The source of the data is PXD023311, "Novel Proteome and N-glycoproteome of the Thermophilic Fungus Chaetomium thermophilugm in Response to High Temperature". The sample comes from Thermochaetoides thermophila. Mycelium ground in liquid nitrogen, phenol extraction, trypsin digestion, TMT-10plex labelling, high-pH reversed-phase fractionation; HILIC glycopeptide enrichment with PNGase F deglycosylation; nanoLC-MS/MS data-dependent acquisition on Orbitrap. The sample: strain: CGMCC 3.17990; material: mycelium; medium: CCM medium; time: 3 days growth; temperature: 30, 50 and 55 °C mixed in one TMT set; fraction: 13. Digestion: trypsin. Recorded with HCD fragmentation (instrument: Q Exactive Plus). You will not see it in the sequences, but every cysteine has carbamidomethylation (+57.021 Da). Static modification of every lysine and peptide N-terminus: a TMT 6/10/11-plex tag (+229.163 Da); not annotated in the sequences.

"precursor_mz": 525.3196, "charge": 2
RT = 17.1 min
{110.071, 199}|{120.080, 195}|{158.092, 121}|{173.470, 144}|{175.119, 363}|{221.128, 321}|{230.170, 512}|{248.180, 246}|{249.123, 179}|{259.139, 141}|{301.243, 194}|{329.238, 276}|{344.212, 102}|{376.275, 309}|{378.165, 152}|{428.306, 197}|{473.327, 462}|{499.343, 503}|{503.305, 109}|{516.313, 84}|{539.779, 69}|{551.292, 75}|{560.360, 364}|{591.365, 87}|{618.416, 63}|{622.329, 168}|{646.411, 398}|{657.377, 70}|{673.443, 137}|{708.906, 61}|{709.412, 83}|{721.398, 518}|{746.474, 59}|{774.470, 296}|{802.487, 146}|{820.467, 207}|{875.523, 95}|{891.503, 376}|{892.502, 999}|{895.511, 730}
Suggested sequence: VVAFQTR (confident)
Mods: only the fixed ones
Mass error: +1.4 ppm
Explained intensity: 43%
Backbone bonds with an ion: 6 of 6
Ion assignments: Imm-F at 120.080; y1-NH3 at 158.092; y1 at 175.119; tag ion at 230.170; y2-NH3 at 259.139; a1 at 301.243; b1 at 329.238; b2 at 428.306; b3 at 499.343; precursor-H2O++ at 516.313; y4 at 551.292; a4 at 618.416; y5 at 622.329; b4 at 646.411; y6 at 721.398; a5 at 746.474; b5 at 774.470; b6 at 875.523